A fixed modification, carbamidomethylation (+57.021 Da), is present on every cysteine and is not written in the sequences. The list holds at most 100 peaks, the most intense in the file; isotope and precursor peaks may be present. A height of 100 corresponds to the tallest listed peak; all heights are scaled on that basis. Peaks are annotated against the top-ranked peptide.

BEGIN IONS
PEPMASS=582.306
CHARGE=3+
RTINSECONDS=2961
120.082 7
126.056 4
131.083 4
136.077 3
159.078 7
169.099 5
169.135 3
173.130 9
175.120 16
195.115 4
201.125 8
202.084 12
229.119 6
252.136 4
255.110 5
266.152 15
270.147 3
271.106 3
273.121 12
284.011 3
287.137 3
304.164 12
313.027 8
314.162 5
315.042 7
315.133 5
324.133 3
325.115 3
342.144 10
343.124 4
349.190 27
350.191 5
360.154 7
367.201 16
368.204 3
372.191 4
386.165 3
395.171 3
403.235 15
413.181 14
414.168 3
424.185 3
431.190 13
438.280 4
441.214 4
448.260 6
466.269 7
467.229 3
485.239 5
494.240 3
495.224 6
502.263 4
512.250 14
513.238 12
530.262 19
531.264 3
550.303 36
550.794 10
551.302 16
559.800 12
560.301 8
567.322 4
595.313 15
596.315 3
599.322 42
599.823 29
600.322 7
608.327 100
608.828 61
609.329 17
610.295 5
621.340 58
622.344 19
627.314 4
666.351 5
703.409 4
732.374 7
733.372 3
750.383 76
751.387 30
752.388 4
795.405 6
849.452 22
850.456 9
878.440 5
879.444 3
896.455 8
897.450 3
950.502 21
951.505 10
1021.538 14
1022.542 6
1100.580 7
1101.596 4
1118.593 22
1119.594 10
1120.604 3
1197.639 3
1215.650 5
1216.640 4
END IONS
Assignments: 175.120 -> y1, 304.164 -> y2, 403.235 -> y3, 550.303 -> y4, 621.340 -> y5, 750.383 -> y6, 849.452 -> y7, 950.502 -> y8, 1021.538 -> y9, 1118.593 -> y10, 559.800 -> y10++, 1215.650 -> y11, 608.327 -> y11++, 159.078 -> b2, 273.121 -> b3, 360.154 -> b4, 431.190 -> b5, 530.262 -> b6, 627.314 -> b7, 795.405 -> b9, 896.455 -> b10, 287.137 -> y2-NH3, 732.374 -> y6-H2O, 502.263 -> y9-H2O++, 1100.580 -> y10-H2O, 550.794 -> y10-H2O++, 1197.639 -> y11-H2O, 599.322 -> y11-H2O++, 255.110 -> b3-H2O, 342.144 -> b4-H2O, 343.124 -> b4-NH3, 413.181 -> b5-H2O, 414.168 -> b5-NH3, 512.250 -> b6-H2O, 513.238 -> b6-NH3, 878.440 -> b10-H2O, 131.083 -> a2, 169.099 -> int. PA, 173.130 -> int. TV-CO, 195.115 -> int. PP, 201.125 -> int. TV, 202.084 -> int. SN, 229.119 -> int. VE, 252.136 -> int. PAT-H2O, 266.152 -> int. PPA, 270.147 -> int. PAT, 367.201 -> int. PPAT, 372.191 -> int. NSAV, 466.269 -> int. PPATV, 595.313 -> int. PPATVE, 120.082 -> F immonium, 368.204 -> int. PPAT 13C, 531.264 -> b6 13C, 551.302 -> y4 13C, 560.301 -> y10++ 13C, 596.315 -> int. PPATVE 13C, 599.823 -> y11-H2O++ 13C, 600.322 -> y11-H2O++ 13C2, 608.828 -> y11++ 13C, 609.329 -> y11++ 13C2, 622.344 -> y5 13C, 733.372 -> y6-H2O 13C, 751.387 -> y6 13C, 752.388 -> y6 13C2, 850.456 -> y7 13C, 879.444 -> b10-H2O 13C, 951.505 -> y8 13C, 1022.542 -> y9 13C, 1119.594 -> y10 13C, 1120.604 -> y10 13C2
Proposed peptide: ASNSAVPPATVEAFVER
Est. probability: 99%
Mods: none
Calculated monoisotopic mass: 1743.8792 Da
Explained intensity: 87%
Bond coverage: 15 of 16
Source protein: Calcium-activated chloride channel regulator 2 (CLCA2, Q9UQC9)
Residues the ladder does not order: A1-S2

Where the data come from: Source organism: Homo sapiens. The proteins underwent trypsin digestion. Fragmented by HCD.